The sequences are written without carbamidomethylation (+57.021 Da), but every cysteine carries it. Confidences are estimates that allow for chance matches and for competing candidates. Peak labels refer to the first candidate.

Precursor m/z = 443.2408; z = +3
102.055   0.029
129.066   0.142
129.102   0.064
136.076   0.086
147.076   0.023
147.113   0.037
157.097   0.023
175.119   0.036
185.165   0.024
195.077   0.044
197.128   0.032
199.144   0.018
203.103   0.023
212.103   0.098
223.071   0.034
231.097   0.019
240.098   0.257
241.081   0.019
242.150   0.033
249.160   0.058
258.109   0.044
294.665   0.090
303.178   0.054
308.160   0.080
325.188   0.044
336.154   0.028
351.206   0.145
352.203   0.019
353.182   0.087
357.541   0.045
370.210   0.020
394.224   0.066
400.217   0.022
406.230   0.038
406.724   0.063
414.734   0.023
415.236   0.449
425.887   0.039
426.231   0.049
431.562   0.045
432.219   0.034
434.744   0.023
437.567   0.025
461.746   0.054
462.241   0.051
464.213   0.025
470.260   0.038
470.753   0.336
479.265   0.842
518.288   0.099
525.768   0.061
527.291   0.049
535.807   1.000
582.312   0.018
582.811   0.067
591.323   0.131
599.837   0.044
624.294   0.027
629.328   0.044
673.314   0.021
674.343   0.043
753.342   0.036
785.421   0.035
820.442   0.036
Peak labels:
- 535.807: y8(2+)
- 479.265: y7(2+)
- 415.236: y6(2+)
- 470.753: y7-NH3(2+)
- 240.098: b2-H2O
- 351.206: y5(2+)
- 591.323: y9-NH3(2+)
- 294.665: y4(2+)
- 353.182: b3-H2O
- 406.724: y6-NH3(2+)
- 303.178: y2
- 527.291: y8-NH3(2+)
- 357.541: y8(3+)
- 258.109: b2
- 599.837: y9(2+)
- 406.230: y6-H2O(2+)
- 470.260: y7-H2O(2+)
- 175.119: y1
- 432.219: y3
- 242.150: int. QL
- 102.055: a1
- 437.567: parent-NH3(3+)
- 370.210: int. QLQ
- 241.081: b2-NH3
Possible identities:
#1 EQLQQLREQR	almost certain
Molecular formula: C54H94N20O19
Mass error: +0.1 ppm
Precursor neutral mass: 1326.701 Da

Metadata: Recorded for this sample: run type: standard. The technique used to fragment the peptides was HCD. These are synthetic peptides, not a digest.